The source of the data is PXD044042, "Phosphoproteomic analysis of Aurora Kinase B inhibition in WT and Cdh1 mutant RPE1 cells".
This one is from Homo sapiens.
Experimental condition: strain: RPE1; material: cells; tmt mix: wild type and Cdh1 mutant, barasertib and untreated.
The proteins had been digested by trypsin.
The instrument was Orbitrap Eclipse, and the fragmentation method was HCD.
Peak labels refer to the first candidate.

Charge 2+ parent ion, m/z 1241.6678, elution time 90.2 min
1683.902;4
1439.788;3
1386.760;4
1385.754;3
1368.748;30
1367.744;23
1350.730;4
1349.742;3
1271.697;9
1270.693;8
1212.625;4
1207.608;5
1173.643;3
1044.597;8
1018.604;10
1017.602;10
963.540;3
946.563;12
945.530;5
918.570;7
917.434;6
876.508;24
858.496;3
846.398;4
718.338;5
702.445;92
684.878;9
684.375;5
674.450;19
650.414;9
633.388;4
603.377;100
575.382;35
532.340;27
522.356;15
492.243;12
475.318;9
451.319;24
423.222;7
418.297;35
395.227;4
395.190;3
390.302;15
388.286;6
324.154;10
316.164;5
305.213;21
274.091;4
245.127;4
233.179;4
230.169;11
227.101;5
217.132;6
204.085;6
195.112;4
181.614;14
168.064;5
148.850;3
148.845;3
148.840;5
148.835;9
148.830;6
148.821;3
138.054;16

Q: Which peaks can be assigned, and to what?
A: 451.319 is y1 +K(tmtpro), 522.356 is y2 +A, 650.414 is y3 +Q, 876.508 is y5 +PE, 418.297 is b1 +(tmtpro)-L, 475.318 is b2 +G, 532.340 is b3 +G, 603.377 is b4 +A, 702.445 is b5 +V, 946.563 is b7 +PF, 1017.602 is b8 +A, 633.388 is y3-NH3, 858.496 is y5-H2O, 945.530 is y6-H3PO4, 1044.597 is y7-H3PO4, 1173.643 is y8-H3PO4, 1270.693 is y9-H3PO4, 1367.744 is y10-H3PO4, 684.375 is y10-H3PO4 2+, 390.302 is a1, 575.382 is a4, 674.450 is a5, 918.570 is a7, 195.112 is internal-PP, 217.132 is internal-PF-CO, 227.101 is internal-PE, 245.127 is internal-PF, 316.164 is internal-PFA, 324.154 is internal-PPE, 395.190 is internal-APPE, 423.222 is internal-PPEV, 305.213 is tag ion, 684.878 is y10-H3PO4 2+ isotope, 1018.604 is b8 isotope, 1271.697 is y9-H3PO4 isotope, 1368.748 is y10-H3PO4 isotope

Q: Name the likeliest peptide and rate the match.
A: (tmtpro)-LGGAVPFAPPEVS(ph)PEQAK(tmtpro) (prob. 99%)

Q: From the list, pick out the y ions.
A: y1, y2, y3 and y5.

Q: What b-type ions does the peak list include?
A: b1, b2, b3, b4, b5, b7 and b8.

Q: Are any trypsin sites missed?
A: No missed cleavages.

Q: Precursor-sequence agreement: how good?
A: The calculated value is m/z 1241.6656, and the resulting error is +1.8 ppm.